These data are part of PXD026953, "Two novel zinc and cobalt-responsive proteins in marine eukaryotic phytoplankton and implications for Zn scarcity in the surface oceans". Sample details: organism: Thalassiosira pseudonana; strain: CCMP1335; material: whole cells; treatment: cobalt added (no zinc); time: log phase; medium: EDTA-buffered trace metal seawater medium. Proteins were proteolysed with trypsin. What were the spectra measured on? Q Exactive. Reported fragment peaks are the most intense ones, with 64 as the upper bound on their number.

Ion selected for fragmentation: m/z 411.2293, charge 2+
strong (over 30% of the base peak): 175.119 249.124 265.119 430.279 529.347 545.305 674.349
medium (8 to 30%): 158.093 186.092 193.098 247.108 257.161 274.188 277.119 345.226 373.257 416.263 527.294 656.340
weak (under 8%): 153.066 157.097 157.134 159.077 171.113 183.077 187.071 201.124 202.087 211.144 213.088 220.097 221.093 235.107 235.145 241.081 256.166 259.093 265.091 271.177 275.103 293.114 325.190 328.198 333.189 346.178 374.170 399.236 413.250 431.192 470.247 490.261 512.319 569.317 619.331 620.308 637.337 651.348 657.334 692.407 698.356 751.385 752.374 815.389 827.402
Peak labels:
157.097 → internal VG
158.093 → y1-NH3
175.119 → y1
256.166 → internal VGV
257.161 → y2-NH3
265.119 → a2
274.188 → y2
275.103 → b2-H2O
293.114 → b2
373.257 → y3
374.170 → b3-H2O
413.250 → y4-NH3
430.279 → y4
431.192 → b4-H2O
512.319 → y5-NH3
529.347 → y5
692.407 → y6
Assignment: EYVGVVR (confidence 0.99)
Formula: C37H60N10O11 | Cleavages seen: 6 of 6 | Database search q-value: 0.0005 | Measured neutral mass: 820.444 Da | Order taken from the database: none